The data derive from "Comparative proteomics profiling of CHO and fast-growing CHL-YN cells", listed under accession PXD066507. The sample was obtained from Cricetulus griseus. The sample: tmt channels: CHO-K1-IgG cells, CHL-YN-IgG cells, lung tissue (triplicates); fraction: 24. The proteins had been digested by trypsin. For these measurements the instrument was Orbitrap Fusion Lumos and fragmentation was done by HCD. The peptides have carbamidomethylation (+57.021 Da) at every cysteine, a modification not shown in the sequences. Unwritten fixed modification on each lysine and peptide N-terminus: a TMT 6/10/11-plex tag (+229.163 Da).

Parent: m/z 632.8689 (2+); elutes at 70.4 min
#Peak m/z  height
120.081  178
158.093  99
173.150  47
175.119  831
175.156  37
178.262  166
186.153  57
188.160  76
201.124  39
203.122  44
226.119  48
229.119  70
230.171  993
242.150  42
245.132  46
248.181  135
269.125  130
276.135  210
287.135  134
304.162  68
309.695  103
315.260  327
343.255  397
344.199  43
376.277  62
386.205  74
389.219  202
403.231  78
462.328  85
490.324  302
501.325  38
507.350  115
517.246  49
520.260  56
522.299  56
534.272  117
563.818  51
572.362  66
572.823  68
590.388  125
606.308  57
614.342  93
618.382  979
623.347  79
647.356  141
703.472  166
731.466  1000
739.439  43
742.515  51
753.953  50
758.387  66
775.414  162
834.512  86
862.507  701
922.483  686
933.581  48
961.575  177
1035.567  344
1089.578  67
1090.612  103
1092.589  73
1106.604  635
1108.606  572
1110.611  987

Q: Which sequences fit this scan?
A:
#1 LFQLMVER (0.99)

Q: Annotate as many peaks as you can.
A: 731.466 b4, 230.171 cleaved tag, 618.382 b3, 175.119 y1, 862.507 b5, 922.483 y7, 343.255 b1, 315.260 a1, 490.324 b2, 276.135 FQ internal, 389.219 FQL internal, 120.081 imm(F), 961.575 b6, 703.472 a4, 775.414 y6, 647.356 y5, 287.135 y2-NH3, 590.388 a3, 534.272 y4, 1090.612 b7, 158.093 y1-NH3, 834.512 a5, 462.328 a2, 403.231 y3, 386.205 y3-NH3, 229.119 VE internal, 304.162 y2, 758.387 y6-NH3, 520.260 FQLM internal, 517.246 y4-NH3, 933.581 a6, 245.132 LM internal, 344.199 LMV internal, 242.150 QL internal, 201.124 VE-CO internal

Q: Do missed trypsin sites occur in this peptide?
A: None were missed.

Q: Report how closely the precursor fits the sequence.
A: The computed m/z is 632.8679; the error is therefore +1.6 ppm.

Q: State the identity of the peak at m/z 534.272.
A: m/z 534.272 is identified as y4, representing the last 4 residues (MVER), charge 1+.

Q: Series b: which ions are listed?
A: b1, b2, b3, b4, b5, b6 and b7.